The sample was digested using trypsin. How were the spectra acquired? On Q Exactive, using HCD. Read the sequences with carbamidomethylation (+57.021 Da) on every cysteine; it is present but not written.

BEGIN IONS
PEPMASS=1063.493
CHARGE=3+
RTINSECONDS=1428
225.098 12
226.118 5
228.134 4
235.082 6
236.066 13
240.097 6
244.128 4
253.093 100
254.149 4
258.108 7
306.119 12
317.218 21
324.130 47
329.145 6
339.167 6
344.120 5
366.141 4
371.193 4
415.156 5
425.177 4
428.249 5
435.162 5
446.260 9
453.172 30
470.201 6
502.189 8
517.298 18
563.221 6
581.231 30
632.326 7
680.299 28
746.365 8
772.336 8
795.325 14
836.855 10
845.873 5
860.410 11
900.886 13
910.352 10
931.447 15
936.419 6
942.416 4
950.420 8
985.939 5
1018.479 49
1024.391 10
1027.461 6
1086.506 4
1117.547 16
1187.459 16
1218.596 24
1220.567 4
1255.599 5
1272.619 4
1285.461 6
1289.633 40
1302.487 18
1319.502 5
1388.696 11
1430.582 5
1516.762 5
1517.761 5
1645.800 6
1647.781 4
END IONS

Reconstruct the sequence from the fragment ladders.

The neutral mass is 3187.457 Da for the 3+ precursor at m/z 1063.493.

Stepping through the y ions from the C-terminus, beginning from water plus a proton (19.018):
y 317.218: +298.200 = a gap of unknown composition
y 446.260: +129.042 = E
y 517.298: +71.038 = A
y 632.326: +115.028 = D
y 746.365: +114.039 = N
y 860.410: +114.045 = N
y 931.447: +71.037 = A
y 1018.479: +87.032 = S
y 1117.547: +99.068 = V
y 1218.596: +101.049 = T
y 1289.633: +71.037 = A
y 1388.696: +99.063 = V
y 1516.762: +128.066 = Q
y 1645.800: +129.038 = E
The whole peptide (MH+) lies 1542.66 above the last y ion, matching a gap of unknown composition

b ladder from the N-terminus, baseline proton = 1.007:
b2 253.093: +252.086 = maybe D + H; order not shown
b3 324.130: +71.037 = A
b4 453.172: +129.042 = E
b5 581.231: +128.059 = Q
b6 680.299: +99.068 = V
b7 795.325: +115.026 = D
b8 910.352: +115.027 = D
b9 1024.391: +114.039 = N
b10 1187.459: +163.068 = Y
b11 1302.487: +115.028 = D
b12 1430.582: +128.095 = K

Given the precursor mass, the b ion at 1430.582 and the y ion at 1645.800 break bonds that are 113.09 apart: L/I

Putting the steps together: {252.086}AEQVDDNYDKLEQVATVSANNDAE{298.200}. This is not a full sequence. L is written for L/I.

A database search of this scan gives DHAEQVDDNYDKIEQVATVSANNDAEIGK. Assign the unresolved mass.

DH weighs 252.086, for the gap of 252.086.
IGK weighs 298.200, for the gap of 298.200.
Calculated mass 3187.454 Da; observed 3187.457 Da.

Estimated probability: 0.99
Peak labels: 317.218 (y(3)), 446.260 (y(4)), 517.298 (y(5)), 632.326 (y(6)), 746.365 (y(7)), 860.410 (y(8)), 931.447 (y(9)), 1018.479 (y(10)), 1117.547 (y(11)), 1218.596 (y(12)), 1289.633 (y(13)), 1388.696 (y(14)), 1516.762 (y(15)), 1645.800 (y(16)), 253.093 (b(2)), 324.130 (b(3)), 453.172 (b(4)), 581.231 (b(5)), 680.299 (b(6)), 795.325 (b(7)), 910.352 (b(8)), 1024.391 (b(9)), 1187.459 (b(10)), 1302.487 (b(11)), 1430.582 (b(12)), 772.336 (b(13)++), 836.855 (b(14)++), 900.886 (b(15)++), 950.420 (b(16)++), 985.939 (b(17)++), 428.249 (y(4)-H2O), 235.082 (b(2)-H2O), 306.119 (b(3)-H2O), 435.162 (b(4)-H2O), 563.221 (b(5)-H2O), 1285.461 (b(11)-NH3), 1027.461 (b(18)-H2O++), 225.098 (a(2)), 425.177 (a(4)), 228.134 (int QV), 240.097 (int EQ-H2O), 244.128 (int DK), 258.108 (int EQ), 329.145 (int AEQ), 344.120 (int NND), 371.193 (int IEQ), 415.156 (int ANND), 1517.761 (y(15) isotope)